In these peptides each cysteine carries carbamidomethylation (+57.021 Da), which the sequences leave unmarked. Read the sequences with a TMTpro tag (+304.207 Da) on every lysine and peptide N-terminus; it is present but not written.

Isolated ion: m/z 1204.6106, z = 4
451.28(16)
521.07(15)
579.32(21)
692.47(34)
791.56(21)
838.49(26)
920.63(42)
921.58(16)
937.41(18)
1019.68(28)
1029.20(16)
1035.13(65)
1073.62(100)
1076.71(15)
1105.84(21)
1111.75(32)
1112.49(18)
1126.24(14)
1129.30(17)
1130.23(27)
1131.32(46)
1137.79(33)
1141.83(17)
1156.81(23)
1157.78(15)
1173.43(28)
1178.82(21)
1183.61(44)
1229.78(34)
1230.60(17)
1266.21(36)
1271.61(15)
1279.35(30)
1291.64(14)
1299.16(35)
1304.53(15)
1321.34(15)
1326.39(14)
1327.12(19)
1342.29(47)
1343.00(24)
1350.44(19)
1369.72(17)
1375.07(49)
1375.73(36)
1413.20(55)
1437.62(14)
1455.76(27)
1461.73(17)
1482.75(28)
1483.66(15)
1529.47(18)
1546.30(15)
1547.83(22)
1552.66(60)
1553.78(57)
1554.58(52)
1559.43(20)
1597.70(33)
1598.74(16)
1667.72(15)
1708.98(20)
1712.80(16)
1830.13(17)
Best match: ECEDVMDWIN(+0.98)DKEAIVTSEELGQDLEHVEVLQK via the M+1 peak
Match probability: 85%
Alternatives: something unlisted, 15%
Modified residues: deamidation on N10; Theoretical neutral mass: 4813.4136 Da; Matched intensity: 50%; Cleavages seen: 18 of 32; From protein: Spectrin alpha chain, non-erythrocytic 1 (SPTAN1, Q13813); Position in protein: 157-189; Neutral mass: 4814.413 Da (M+1 peak); Order not fixed by the main ion series: E1-D4, M6-D7, W8-I9, K12-E13, T17-E19, E20-D24, L25-E26, L31-Q32
Peak identities: 451.28 y1, 579.32 y2 or y7²⁺, 692.47 y3, 791.56 y4, 838.49 b4, 920.63 y5, 921.58 y5+i, 937.41 b5, 1019.68 y6, 1035.13 y22³⁺, 1111.75 y24³⁺, 1137.79 b13²⁺, 1156.81 y7, 1157.78 y7+i, 1173.43 b14²⁺, 1183.61 b7, 1229.78 b15²⁺, 1266.21 b27³⁺, 1271.61 y20²⁺, 1279.35 b16²⁺, 1299.16 b28³⁺, 1342.29 b29³⁺, 1375.07 b30³⁺, 1437.62 b19²⁺, 1482.75 b9, 1483.66 b9+i, 1597.70 b10, 1598.74 b10+i, 1708.98 b24²⁺, 1712.80 b11, 1830.13 b26²⁺

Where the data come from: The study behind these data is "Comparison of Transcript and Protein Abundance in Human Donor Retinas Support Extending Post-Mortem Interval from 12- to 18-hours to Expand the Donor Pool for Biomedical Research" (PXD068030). This sample is of Homo sapiens origin. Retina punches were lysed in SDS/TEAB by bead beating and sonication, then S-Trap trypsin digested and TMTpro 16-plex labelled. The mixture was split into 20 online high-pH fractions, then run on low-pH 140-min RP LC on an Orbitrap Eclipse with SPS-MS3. The sample: material: retina (macular punch inferior to fovea); mixed in multiplex: post-mortem interval 12 h and 18 h, 7 donors; fraction: high pH fraction 22% acetonitrile. Proteins were subjected to digestion with trypsin. Peptides were fragmented with CID and the spectra were recorded on Orbitrap Eclipse. Expect fragment mass errors of up to 0.5 m/z.